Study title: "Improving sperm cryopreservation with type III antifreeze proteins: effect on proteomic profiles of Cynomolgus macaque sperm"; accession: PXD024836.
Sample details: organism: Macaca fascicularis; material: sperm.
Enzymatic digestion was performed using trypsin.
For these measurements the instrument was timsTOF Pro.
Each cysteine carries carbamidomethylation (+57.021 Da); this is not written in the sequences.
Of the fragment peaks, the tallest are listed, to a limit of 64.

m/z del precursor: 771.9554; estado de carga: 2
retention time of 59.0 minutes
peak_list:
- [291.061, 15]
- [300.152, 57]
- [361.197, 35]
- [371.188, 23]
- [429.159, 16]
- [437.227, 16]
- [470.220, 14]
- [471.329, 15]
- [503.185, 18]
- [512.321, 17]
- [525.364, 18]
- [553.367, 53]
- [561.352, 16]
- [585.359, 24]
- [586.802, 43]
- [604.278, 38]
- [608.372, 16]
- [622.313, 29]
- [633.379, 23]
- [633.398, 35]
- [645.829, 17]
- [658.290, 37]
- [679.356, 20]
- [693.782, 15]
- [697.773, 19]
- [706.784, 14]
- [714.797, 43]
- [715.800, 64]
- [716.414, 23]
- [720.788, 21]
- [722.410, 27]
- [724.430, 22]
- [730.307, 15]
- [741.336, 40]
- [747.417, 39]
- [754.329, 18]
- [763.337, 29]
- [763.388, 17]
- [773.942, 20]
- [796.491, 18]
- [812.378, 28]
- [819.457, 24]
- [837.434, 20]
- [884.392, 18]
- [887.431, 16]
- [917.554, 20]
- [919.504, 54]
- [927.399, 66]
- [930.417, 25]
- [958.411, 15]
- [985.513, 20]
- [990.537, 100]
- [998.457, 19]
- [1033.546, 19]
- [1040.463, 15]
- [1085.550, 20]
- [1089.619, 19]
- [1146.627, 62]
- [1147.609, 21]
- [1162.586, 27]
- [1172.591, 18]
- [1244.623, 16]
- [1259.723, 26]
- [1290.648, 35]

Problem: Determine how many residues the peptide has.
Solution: 16 residues.

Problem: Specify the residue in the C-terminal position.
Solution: Lysine (K)

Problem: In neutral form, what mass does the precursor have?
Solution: 1541.896 Da; that is (m/z − 1.00728) times 2.

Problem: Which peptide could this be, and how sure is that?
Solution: VALIGVATAADTLVTK (very high)

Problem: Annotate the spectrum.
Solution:
553.367,b_6
561.352,y_5
722.410,y_15++
747.417,y_7
796.491,b_9
919.504,y_9
990.537,y_10
1089.619,y_11
1146.627,y_12
1259.723,y_13

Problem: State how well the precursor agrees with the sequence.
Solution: m/z calculated: 771.9587. Resulting error: -4.3 ppm.

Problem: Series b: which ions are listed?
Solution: b6 and b9.

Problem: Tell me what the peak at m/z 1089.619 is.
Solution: m/z 1089.619 is identified as y_11, representing the last 11 residues (VATAADTLVTK), charge 1+.

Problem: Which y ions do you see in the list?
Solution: y5, y7, y9, y10, y11, y12, y13 and y15.